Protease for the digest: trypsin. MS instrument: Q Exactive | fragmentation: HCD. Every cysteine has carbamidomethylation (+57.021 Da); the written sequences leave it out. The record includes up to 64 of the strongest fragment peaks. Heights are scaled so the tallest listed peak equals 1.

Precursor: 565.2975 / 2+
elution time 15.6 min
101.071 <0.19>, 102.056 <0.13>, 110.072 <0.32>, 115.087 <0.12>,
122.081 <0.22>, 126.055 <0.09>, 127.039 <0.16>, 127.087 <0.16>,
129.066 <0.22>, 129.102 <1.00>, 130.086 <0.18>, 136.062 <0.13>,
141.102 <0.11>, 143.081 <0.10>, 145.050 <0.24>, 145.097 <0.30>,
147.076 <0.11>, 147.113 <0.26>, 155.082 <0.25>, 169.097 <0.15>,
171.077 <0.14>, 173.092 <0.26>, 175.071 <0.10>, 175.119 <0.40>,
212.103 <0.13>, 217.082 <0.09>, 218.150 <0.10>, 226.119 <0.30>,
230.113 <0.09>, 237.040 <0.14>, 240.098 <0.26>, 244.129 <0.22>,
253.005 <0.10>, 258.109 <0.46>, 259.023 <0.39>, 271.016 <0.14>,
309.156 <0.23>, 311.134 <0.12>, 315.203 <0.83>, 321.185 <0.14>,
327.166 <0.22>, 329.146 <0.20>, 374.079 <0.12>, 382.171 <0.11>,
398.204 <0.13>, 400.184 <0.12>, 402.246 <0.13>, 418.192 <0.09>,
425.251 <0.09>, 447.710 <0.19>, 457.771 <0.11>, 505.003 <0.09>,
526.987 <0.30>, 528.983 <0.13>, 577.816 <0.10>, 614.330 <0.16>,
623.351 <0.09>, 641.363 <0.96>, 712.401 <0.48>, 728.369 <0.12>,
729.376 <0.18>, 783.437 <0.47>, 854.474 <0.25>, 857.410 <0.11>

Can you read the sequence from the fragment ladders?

The precursor ion (m/z 565.2975, charge 2+) has a neutral mass of 1128.580 Da.

With water plus a proton (19.018) as the starting point, the y ladder from the C-terminus reads:
y1 147.113: +128.095 = K
y2 218.150: +71.037 = A
y3 315.203: +97.053 = P
y? 641.363: +326.160 = a gap, left open
y? 712.401: +71.038 = A
y? 783.437: +71.036 = A
y? 854.474: +71.037 = A
Subtract the last y ion from the whole peptide (MH+): 275.11 = maybe F + Q, or K + M(+15.99), or M(+15.99) + Q; order not shown

From the N-terminus, the b series, with one proton (1.007) as its origin:
b2 175.071: +174.064 = perhaps S + S
b? 418.192: +243.121 = maybe D + K, or R + S; order not shown

Given the precursor mass, the b ion at 175.071 and the y ion at 854.474 break bonds that are 101.05 apart: T

These steps get as far as <gap 174.064>TAAA<gap 326.160>PAK, leaving the gaps open.

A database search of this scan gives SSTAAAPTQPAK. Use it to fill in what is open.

The gap of 174.064 is SS, calculated 174.064.
The gap of 326.160 is PTQ, calculated 326.159.
The peptide's calculated mass is 1128.578 Da.

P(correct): 0.99
Fragment assignments: y1 at 147.113, y2 at 218.150, y3 at 315.203, y6 at 641.363, y6²⁺ at 321.185, y7 at 712.401, y8 at 783.437, y9 at 854.474, b2 at 175.071, b5 at 418.192, y1-H2O at 129.102, y1-NH3 at 130.086, y4-H2O at 425.251, y6-H2O at 623.351, b3-H2O at 258.109, b4-H2O at 329.146, b5-H2O at 400.184, a2 at 147.076, int(TAA-H2O) at 226.119, int(TAA) at 244.129, int(PTQ-H2O) at 309.156, int(PTQ) at 327.166, int(APTQ) at 398.204, imm. Q at 101.071